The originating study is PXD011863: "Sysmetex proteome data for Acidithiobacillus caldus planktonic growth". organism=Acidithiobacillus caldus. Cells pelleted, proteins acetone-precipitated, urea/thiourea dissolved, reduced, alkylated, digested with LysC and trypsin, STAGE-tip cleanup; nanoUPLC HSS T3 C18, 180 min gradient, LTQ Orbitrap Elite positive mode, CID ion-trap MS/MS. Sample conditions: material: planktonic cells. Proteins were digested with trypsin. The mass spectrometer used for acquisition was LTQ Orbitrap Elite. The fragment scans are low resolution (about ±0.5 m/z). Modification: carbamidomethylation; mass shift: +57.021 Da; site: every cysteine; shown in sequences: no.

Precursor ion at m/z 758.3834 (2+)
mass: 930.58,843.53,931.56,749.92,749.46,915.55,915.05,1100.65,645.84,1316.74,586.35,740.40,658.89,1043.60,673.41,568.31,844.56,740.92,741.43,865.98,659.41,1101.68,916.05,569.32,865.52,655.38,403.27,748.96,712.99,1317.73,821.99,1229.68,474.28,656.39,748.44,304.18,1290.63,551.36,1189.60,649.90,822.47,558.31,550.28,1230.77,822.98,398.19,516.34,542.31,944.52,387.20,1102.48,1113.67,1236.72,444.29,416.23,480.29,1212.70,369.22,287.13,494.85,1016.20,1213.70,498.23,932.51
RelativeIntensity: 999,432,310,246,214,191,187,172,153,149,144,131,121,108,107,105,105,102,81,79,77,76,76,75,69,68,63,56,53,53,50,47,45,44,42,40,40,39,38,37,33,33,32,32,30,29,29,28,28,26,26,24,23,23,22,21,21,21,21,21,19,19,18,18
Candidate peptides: {"AQSEGISPETLVER": "secure"}
Mods: none; Molecular formula: C63H106N18O25; Mass error: -3.6 ppm; Explained intensity: 60%; Bonds covered: 9 of 13; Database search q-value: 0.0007; Precursor neutral mass: 1514.752 Da; Order not shown by the fragments: A1-Q2, P8-T10, E13-R14
Assignments: y2 304.18, y3 403.27, y4 516.34, y7 843.53, y8 930.58, y9 1043.60, y10 1100.65, y11 1229.68, y12 1316.74, y12++ 658.89, b4 416.23, b6 586.35, b7 673.41, b11 1113.67, b4-H2O 398.19, b6-H2O 568.31, b7-H2O 655.38, a6 558.31, prec-H2O++ 749.46, y7 isotope 844.56, y8 isotope 931.56, y10 isotope 1101.68, y11 isotope 1230.77, y12 isotope 1317.73